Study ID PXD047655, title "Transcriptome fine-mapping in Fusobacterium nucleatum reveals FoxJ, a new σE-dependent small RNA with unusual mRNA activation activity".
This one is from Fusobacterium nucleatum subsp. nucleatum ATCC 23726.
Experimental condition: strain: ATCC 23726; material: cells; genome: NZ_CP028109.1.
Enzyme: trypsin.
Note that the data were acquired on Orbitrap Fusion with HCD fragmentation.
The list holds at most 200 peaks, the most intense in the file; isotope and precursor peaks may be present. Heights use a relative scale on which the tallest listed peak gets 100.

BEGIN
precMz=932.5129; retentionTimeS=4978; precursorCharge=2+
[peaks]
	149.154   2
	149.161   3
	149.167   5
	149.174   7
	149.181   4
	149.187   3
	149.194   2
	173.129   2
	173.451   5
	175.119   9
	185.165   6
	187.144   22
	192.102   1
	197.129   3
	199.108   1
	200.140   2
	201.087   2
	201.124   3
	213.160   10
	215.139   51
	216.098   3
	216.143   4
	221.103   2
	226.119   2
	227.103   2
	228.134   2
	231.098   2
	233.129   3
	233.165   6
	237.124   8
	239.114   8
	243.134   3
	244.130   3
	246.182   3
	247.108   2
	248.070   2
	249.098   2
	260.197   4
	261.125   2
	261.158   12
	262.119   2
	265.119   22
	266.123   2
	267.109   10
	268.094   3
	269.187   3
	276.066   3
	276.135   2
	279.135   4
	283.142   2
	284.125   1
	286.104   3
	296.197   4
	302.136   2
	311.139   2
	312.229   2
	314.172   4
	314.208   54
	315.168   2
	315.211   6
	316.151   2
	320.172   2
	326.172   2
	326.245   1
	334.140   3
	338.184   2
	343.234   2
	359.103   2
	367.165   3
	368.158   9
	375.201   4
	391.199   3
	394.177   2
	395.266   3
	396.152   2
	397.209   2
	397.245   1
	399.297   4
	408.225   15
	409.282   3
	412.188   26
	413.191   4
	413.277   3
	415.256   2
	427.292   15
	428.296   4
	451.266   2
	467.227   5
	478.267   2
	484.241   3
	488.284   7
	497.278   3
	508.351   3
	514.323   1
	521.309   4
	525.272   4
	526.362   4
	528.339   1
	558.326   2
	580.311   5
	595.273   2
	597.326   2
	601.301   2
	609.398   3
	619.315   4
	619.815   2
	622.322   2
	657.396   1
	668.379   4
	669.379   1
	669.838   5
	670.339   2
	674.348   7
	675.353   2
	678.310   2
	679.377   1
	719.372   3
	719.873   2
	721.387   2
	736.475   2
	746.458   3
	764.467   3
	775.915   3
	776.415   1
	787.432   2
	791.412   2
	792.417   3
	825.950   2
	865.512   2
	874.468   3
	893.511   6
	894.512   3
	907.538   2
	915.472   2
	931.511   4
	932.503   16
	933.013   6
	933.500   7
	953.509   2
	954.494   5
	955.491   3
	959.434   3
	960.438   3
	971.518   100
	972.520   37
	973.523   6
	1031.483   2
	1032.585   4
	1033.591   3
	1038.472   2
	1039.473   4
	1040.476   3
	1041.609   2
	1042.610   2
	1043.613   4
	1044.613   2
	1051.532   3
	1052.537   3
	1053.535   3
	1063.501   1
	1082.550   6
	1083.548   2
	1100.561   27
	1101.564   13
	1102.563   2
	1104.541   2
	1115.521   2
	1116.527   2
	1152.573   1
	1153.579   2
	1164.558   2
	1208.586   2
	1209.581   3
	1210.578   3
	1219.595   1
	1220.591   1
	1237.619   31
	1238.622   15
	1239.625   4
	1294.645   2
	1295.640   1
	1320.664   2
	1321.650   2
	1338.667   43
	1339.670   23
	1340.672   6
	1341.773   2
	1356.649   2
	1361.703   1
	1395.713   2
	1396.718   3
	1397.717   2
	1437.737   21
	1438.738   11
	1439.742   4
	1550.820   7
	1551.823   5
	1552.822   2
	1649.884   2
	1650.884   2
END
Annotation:
175.12: y1 +R
375.20: y3 +AE
488.28: y4 +I
674.35: y6 +GE
787.43: y7 +I
874.47: y8 +S
971.52: y9 +P
1100.56: y10 +E
1237.62: y11 +H
619.32: y11²⁺
1338.67: y12 +T
669.84: y12²⁺
1437.74: y13 +V
719.37: y13²⁺
1550.82: y14 +I
775.92: y14²⁺
1649.88: y15 +V
215.14: b2 +TI
314.21: b3 +V
427.29: b4 +I
526.36: b5 +V
764.47: b7 +TH
893.51: b8 +E
953.51: y9-H2O
954.49: y9-NH3
1082.55: y10-H2O
1320.66: y12-H2O
1321.65: y12-NH3
197.13: b2-H2O
296.20: b3-H2O
409.28: b4-H2O
508.35: b5-H2O
609.40: b6-H2O
746.46: b7-H2O
187.14: a2
399.30: a4
736.48: a7
865.51: a8
173.13: int(VT-CO)
185.17: int(IV-CO)
199.11: int(EP-CO)
201.09: int(AE)
201.12: int(VT)
213.16: int(IV)
221.10: int(TH-H2O)
227.10: int(EP)
239.11: int(TH)
243.13: int(EI)
249.10: int(HE-H2O)
267.11: int(HE)
312.23: int(VIV)
314.17: int(EIA)
320.17: int(VTH-H2O)
326.25: int(IVI)
338.18: int(VTH)
368.16: int(THE)
413.28: int(VIVT)
451.27: int(IVTH)
467.23: int(VTHE)
484.24: int(PSIGE)
597.33: int(PSIGEI)
216.14: b2+i
315.21: b3+i
428.30: b4+i
619.82: y11²⁺+i
670.34: y12²⁺+i
675.35: y6+i
719.87: y13²⁺+i
776.42: y14²⁺+i
894.51: b8+i
955.49: y9-NH3+i
972.52: y9+i
973.52: y9+2i
1083.55: y10-H2O+i
1101.56: y10+i
1102.56: y10+2i
1238.62: y11+i
1239.63: y11+2i
1339.67: y12+i
1340.67: y12+2i
1438.74: y13+i
1439.74: y13+2i
1551.82: y14+i
1552.82: y14+2i
1650.88: y15+i
Putative peptide: TIVIVTHEPSIGEIAER (99%)
Formula: C82H138N22O27
Precursor error: +0.6 ppm
Matched intensity: 66%
Bonds covered: 13 of 16
From protein: ABC transporter, ATP-binding protein (HMPREF0397_1342, D5RDQ7)
Measured neutral mass: 1863.011 Da
Residues whose order the peaks leave open: T1-I2, G12-E13, A15-E16